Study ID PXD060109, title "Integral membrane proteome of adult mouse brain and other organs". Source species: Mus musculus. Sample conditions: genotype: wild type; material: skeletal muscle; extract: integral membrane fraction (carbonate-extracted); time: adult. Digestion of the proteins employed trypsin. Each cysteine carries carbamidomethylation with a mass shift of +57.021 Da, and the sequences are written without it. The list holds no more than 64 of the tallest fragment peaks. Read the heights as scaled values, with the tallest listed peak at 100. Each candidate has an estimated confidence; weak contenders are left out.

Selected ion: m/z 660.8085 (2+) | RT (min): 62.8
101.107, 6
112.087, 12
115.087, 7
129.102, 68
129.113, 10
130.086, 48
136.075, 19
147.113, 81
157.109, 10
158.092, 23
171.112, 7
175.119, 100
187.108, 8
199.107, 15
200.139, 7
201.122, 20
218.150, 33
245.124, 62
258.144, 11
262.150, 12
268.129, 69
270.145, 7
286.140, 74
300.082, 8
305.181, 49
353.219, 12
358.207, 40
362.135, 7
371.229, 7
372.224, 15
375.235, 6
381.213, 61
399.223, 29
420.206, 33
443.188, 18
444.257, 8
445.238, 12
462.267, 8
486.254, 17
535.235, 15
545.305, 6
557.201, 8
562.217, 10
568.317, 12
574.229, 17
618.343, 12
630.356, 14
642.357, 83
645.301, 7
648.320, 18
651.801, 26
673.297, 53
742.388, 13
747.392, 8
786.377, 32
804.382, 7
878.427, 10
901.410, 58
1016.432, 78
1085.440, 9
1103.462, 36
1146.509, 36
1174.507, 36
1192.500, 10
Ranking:
* (fo)-REEMVLDDSAK [0.75]
Fragment matches: 147.11 is y1 +K, 218.15 is y2 +A, 305.18 is y3 +S, 420.21 is y4 +D, 535.24 is y5 +D, 648.32 is y6 +L, 747.39 is y7 +V, 878.43 is y8 +M, 443.19 is b3 +(fo)-REE, 574.23 is b4 +M, 673.30 is b5 +V, 786.38 is b6 +L, 901.41 is b7 +D, 1016.43 is b8 +D, 1103.46 is b9 +S, 1174.51 is b10 +A, 129.10 is y1-H2O, 130.09 is y1-NH3, 200.14 is y2-H2O, 201.12 is y2-NH3, 557.20 is b4-NH3, 157.11 is a1, 645.30 is a5, 1146.51 is a10, 651.80 is parent-H2O(2+), 101.11 is immonium K, 112.09 is immonium R-NH3, 129.11 is immonium R